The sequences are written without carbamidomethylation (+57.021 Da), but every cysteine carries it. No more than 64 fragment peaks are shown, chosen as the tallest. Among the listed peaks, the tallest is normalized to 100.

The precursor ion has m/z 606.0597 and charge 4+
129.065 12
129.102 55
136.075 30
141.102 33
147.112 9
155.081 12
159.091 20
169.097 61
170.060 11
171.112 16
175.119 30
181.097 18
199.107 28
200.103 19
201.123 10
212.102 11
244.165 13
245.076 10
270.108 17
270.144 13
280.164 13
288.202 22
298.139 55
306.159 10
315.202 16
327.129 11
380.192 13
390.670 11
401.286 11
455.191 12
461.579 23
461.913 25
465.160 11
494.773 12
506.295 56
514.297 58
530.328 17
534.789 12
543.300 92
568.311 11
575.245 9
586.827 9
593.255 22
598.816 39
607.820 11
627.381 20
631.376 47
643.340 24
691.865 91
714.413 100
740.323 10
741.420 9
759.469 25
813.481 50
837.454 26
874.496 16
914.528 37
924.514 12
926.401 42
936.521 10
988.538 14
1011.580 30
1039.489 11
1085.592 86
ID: WFKGYDEIPAEPNDKTEILR [secure, 99%]
Mods: none; Formula: C111H165N27O34; Theoretical neutral mass: 2420.2012 Da; Precursor error: +3.5 ppm; Matched intensity: 55%; Bond coverage: 13 of 19; Protein match: Titin (TTN, Q8WZ42); Species: Homo sapiens; Residues whose order the peaks leave open: W1-E7
Assignments:
129.065 12 ?
129.102 55 ?
136.075 30 immonium Y
141.102 33 int. PA-CO
147.112 9 ?
155.081 12 ?
159.091 20 immonium W
169.097 61 int. PA
170.060 11 ?
171.112 16 ?
175.119 30 y1+
181.097 18 ?
199.107 28 ?
200.103 19 ?
201.123 10 ?
212.102 11 int. PN
244.165 13 ?
245.076 10 int. DE
270.108 17 ?
270.144 13 ?
280.164 13 ?
288.202 22 y2+
298.139 55 int. PAE
306.159 10 a2+
315.202 16 ?
327.129 11 int. PND
380.192 13 ?
390.670 11 b6-NH3++
401.286 11 y3+
455.191 12 b7-NH3++
461.579 23 y12+++
461.913 25 y12+++ isotope
465.160 11 int. GYDE
494.773 12 y8++
506.295 56 ?
514.297 58 ?
530.328 17 y4+
534.789 12 y9-NH3++
543.300 92 y9++
568.311 11 ?
575.245 9 ?
586.827 9 ?
593.255 22 ?
598.816 39 y10-H2O++
607.820 11 y10++
627.381 20 ?
631.376 47 y5+
643.340 24 y11++
691.865 91 y12++
714.413 100 ?
740.323 10 ?
741.420 9 ?
759.469 25 y6+
813.481 50 ?
837.454 26 ?
874.496 16 y7+
914.528 37 ?
924.514 12 ?
926.401 42 b7+
936.521 10 ?
988.538 14 y8+
1011.580 30 ?
1039.489 11 b8+
1085.592 86 y9+

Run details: Sample organism: Homo sapiens. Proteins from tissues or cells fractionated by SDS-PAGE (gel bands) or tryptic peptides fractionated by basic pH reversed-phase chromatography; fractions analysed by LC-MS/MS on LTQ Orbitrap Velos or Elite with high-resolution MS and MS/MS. Recorded for this sample: clinical group: histologically normal; time: fetal; material: heart; extract: basic reversed-phase peptide fractionation; method: basic reversed-phase fractionation, LTQ Orbitrap Elite; fraction: 05. Cleavage enzyme: trypsin. The method of fragmentation was HCD.